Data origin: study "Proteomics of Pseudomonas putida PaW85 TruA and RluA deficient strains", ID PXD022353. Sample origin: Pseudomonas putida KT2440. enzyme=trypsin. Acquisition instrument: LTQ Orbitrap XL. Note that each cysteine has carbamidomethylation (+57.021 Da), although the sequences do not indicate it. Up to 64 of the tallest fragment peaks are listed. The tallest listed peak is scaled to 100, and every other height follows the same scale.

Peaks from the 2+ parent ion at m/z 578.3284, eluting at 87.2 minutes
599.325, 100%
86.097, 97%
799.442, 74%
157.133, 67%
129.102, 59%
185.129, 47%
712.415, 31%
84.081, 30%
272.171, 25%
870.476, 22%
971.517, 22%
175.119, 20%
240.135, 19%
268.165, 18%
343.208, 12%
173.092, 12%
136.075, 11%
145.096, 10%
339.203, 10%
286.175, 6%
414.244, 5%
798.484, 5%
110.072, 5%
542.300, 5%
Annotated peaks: 86.097 -> L/I immonium, 145.096 -> internal-TA-28, 157.133 -> a2, 173.092 -> internal-TA, 175.119 -> y1, 185.129 -> b2, 240.135 -> internal-AAP, 268.165 -> b3-18, 272.171 -> y2, 286.175 -> b3, 339.203 -> b4-18, 343.208 -> y3, 414.244 -> y4, 542.300 -> y5, 599.325 -> y6, 712.415 -> y7, 799.442 -> y8, 870.476 -> y9, 971.517 -> y10
Peptide: ALTASLGQAAPR [low] / AITASLGQAAPR [low]
The I/L forms fit the peaks equally well.
Observed mass: 1154.642 Da